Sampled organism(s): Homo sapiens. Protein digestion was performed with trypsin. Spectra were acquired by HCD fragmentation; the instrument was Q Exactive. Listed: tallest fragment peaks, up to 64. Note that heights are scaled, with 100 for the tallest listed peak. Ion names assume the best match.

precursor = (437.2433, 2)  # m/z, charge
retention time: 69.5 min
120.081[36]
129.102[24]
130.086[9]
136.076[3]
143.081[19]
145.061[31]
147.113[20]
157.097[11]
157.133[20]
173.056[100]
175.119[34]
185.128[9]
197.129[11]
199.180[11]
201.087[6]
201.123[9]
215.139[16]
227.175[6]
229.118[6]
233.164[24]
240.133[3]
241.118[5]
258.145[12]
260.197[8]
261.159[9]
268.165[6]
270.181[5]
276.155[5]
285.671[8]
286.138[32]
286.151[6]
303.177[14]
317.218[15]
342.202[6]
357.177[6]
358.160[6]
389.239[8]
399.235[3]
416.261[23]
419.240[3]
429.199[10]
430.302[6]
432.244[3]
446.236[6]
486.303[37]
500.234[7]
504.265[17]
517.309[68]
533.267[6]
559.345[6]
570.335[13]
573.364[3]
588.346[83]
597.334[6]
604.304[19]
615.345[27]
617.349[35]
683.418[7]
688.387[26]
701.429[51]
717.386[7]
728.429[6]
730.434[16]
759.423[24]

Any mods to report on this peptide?
Yes, the peptide carries carbamylation on the N-terminus.

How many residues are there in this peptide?
Length: 7 residues.

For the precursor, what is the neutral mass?
Take the m/z, subtract 1.00728, multiply what remains by 2, and you get 872.472 Da.

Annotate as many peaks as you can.
175.12: y1; 303.18: y2; 416.26: y3; 517.31: y4; 588.35: y5; 701.43: y6; 173.06: b1; 286.14: b2; 357.18: b3; 286.15: y2-NH3; 399.24: y3-NH3; 570.34: y5-H2O; 285.67: y5-H2O 2+; 683.42: y6-H2O; 145.06: a1; 258.15: a2; 157.13: int(LA-CO); 185.13: int(LA); 197.13: int(TL-H2O); 215.14: int(TL)

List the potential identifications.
{"(+43.01)-ELATLQR": "90%"}